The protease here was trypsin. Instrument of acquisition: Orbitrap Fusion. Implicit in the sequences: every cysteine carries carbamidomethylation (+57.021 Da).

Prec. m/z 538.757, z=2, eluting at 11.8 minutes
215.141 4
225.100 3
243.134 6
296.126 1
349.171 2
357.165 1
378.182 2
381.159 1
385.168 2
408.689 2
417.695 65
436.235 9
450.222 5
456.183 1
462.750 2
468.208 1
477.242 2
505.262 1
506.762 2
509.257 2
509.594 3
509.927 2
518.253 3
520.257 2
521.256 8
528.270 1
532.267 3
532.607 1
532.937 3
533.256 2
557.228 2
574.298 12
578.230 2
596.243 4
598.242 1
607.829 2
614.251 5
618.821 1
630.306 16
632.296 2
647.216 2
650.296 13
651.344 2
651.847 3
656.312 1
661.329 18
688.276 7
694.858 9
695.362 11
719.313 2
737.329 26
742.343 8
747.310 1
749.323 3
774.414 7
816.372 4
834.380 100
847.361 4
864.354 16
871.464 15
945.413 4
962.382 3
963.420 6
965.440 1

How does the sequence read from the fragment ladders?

From precursor m/z 538.757 and charge 2+, the neutral mass comes to 1075.499 Da.

y series, reading in from the C-terminus, initial value water plus a proton (19.018):
y ion 349.171: +330.153 = a gap of unknown composition
y ion 450.222: +101.051 = T
y ion 521.256: +71.034 = A
y ion 650.296: +129.040 = E
y ion 737.329: +87.033 = S
y ion 834.380: +97.051 = P
y ion 963.420: +129.040 = E
Mass difference, last y ion to MH+: 113.09 = L/I

Partial sequence: LEPSEAT<330.153>. Any L could be I.

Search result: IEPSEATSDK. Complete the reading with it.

Gap 330.153 -> SDK (330.154)
Whole peptide: calculated 1075.503 Da, measured 1075.499.

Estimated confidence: high
Fragment matches: 349.171 is y3, 450.222 is y4, 521.256 is y5, 650.296 is y6, 737.329 is y7, 834.380 is y8, 417.695 is y8^2+, 963.420 is y9, 243.134 is b2, 632.296 is y6-18, 719.313 is y7-18, 816.372 is y8-18, 408.689 is y8-18^2+, 945.413 is y9-18, 215.141 is a2, 385.168 is int(PSEA)